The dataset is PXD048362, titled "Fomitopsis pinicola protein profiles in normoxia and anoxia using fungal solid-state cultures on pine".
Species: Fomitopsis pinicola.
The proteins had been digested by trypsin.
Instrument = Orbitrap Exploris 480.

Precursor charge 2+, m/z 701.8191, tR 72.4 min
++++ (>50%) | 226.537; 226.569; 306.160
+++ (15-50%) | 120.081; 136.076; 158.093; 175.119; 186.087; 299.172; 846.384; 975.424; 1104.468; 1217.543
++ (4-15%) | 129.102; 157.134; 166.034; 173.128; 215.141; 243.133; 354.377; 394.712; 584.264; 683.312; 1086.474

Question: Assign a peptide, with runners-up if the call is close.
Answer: NALEEYVYDMR - 99%

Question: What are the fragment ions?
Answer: 136.076 is immonium Y, 158.093 is a2, 175.119 is y1, 186.087 is b2, 215.141 is int(LE-CO), 243.133 is int(LE), 299.172 is b3, 306.160 is y2, 683.312 is y5, 846.384 is y6, 975.424 is y7, 1104.468 is y8, 1217.543 is y9

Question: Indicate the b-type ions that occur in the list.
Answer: b2 and b3.

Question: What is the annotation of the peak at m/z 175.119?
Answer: The peak at m/z 175.119 is assigned to y1, which represents the last residue (R), charge 1+.

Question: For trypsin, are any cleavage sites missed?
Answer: Missed cleavages: none.

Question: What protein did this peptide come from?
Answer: Heat shock protein 70 (DAEQUDRAFT_741738, A0A165KXU1, Daedalea quercina), residues 595 to 605; it is shared, with other genes numbering 1.